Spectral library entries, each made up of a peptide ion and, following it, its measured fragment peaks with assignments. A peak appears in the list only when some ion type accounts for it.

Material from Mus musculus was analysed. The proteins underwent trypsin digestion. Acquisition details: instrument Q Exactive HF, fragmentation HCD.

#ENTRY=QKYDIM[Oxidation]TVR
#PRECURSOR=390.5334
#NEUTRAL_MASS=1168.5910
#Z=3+
mass/charge,INTENSITY,label
120.0803,100,b2-18(2+)
136.0752,63,Y immonium
158.0918,6,y1-17
175.1181,37,y1
179.1149,11,y3-18(2+)
239.1489,8,b2-18
240.1329,18,b2-17
274.1855,20,y2
375.2330,43,y3
403.1958,8,b3-17
458.2698,24,y4-64
517.2382,10,b4-18
518.2211,23,b4-17
522.2683,17,y4
535.2476,7,b4
631.3074,8,b5-17
Assignment confidence: 0.99